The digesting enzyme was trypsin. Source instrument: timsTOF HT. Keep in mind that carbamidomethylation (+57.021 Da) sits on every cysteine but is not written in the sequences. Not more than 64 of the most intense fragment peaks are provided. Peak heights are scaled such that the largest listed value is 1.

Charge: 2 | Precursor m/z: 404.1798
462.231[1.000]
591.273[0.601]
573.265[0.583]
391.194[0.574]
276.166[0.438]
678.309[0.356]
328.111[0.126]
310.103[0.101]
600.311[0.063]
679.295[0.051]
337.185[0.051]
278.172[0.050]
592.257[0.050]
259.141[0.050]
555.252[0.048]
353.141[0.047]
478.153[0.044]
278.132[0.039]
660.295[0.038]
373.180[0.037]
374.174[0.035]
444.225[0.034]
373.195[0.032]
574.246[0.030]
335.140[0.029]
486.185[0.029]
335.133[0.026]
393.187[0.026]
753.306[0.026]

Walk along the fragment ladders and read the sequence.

Precursor m/z 404.1798, charge 2+, neutral mass 806.345 Da.

Take water plus a proton (19.018) as the start and read the y series from the C-terminus:
y2 276.166: +257.148 = a gap (could be E + K, or R + T, in either order)
y3 391.194: +115.028 = D
y4 462.231: +71.037 = A
y5 591.273: +129.042 = E
y6 678.309: +87.036 = S
Remaining mass between the last y ion and MH+: 129.04 = E

The steps fix ESEAD[gap 257.148], where a mass stands for residues that they leave open.

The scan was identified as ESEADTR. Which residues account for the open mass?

TR accounts for the 257.148 gap (calc. 257.149).
Peptide mass: 806.341 Da (calculated).

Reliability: 0.99
What each peak is:
- y4, 462.231
- y5, 591.273
- y5-H2O, 573.265
- y3, 391.194
- y2, 276.166
- y6, 678.309
- b3-H2O, 328.111
- y2-NH3, 259.141
- y6-H2O, 660.295
- y3-H2O, 373.180
- y4-H2O, 444.225
- y5-NH3, 574.246